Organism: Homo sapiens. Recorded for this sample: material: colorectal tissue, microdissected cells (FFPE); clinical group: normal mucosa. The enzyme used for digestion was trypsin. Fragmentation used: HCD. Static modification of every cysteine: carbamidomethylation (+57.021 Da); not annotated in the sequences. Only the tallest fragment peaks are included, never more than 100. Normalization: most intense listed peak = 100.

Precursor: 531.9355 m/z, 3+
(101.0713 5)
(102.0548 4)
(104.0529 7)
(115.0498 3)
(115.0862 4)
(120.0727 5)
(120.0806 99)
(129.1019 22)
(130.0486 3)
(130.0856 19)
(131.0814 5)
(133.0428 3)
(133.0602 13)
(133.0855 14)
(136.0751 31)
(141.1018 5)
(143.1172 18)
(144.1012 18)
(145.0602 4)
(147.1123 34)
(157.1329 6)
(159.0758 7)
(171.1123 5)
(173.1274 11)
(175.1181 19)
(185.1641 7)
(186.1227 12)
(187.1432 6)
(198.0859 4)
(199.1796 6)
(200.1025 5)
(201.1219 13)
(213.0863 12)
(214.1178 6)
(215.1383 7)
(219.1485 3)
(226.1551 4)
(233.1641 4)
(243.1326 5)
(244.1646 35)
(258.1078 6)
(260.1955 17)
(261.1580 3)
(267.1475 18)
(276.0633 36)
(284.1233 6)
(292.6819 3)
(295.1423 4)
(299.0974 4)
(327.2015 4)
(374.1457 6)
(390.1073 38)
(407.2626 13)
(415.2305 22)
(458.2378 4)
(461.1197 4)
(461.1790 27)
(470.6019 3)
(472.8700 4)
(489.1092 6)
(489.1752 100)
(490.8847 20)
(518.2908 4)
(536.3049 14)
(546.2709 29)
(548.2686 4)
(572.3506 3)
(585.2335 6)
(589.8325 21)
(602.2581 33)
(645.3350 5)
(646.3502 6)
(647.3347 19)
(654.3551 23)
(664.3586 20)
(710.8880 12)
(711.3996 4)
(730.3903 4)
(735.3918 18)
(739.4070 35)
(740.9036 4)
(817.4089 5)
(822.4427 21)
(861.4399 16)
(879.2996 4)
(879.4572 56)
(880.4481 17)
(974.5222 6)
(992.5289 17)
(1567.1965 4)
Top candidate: DCNVILGSAQEFLK
Probability correct: 99%
PTMs: only the fixed ones
Monoisotopic mass: 1592.7868 Da
Precursor error: -1.4 ppm
Matched intensity: 59%
From protein: N-alpha-acetyltransferase 38, NatC auxiliary subunit (NAA38, Q9BRA0)
Order taken from the database: D1-C2
Peak identities: Imm-Q at 101.0713, Imm-E at 102.0548, Imm-F at 120.0806, y1-H2O+ at 129.1019, y1-NH3+ at 130.0856, internal SA-CO at 131.0814, Imm-C(cam) at 133.0428, internal LG-CO at 143.1172, internal GS at 145.0602, y1+ at 147.1123, internal SA at 159.0758, internal LG at 171.1123, internal NV-CO at 186.1227, internal AQ at 200.1025, internal NV at 214.1178, internal FL-CO at 233.1641, internal QE at 258.1078, y2+ at 260.1955, internal FL at 261.1580, b2+ at 276.0633, internal NVI at 327.2015, internal CNV at 374.1457, b3+ at 390.1073, y3+ at 407.2626, a4+ at 461.1790, b4+ at 489.1752, y4-H2O+ at 518.2908, y4+ at 536.3049, b5-NH3+ at 585.2335, b5+ at 602.2581, y5-H2O+ at 646.3502, y5-NH3+ at 647.3347, y5+ at 664.3586, y6+ at 735.3918, y7+ at 822.4427, y8-H2O+ at 861.4399, y8+ at 879.4572, y9-H2O+ at 974.5222, y9+ at 992.5289